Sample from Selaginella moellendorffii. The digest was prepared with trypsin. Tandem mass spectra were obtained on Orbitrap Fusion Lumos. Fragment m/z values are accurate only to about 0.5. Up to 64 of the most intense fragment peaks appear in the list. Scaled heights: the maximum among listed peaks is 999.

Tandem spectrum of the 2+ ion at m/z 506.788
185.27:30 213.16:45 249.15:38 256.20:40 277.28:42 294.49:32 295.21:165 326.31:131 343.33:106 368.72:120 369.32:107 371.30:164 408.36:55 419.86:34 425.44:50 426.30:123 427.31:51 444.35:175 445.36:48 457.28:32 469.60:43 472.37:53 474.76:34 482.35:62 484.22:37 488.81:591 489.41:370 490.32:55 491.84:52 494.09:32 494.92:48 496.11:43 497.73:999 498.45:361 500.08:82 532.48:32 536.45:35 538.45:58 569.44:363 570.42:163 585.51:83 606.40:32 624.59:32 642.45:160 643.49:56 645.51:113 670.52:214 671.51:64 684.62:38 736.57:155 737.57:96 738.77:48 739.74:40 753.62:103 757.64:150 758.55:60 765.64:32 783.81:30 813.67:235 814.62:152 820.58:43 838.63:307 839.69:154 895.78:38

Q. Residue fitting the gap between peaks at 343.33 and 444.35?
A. The two peaks differ by 101.02; this matches threonine (T), residue mass 101.05.

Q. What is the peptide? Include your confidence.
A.
1) AALSTPTPVGV (confident)

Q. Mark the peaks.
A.
371.30  y4
472.37  y5
569.44  y6
670.52  y7
757.64  y8
343.33  b4
444.35  b5
642.45  b7
838.63  b9
326.31  b4-NH3
426.30  b5-H2O
820.58  b9-H2O
497.73  parent-H2O²⁺
445.36  b5 isotope
570.42  y6 isotope
643.49  b7 isotope
671.51  y7 isotope
758.55  y8 isotope
839.69  b9 isotope

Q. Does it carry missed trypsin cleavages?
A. Missed sites: 0.

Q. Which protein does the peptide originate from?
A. AAA+ ATPase domain-containing protein (SELMODRAFT_156952, D8SNM1), residues 585 to 595; it is shared, with other genes numbering 1.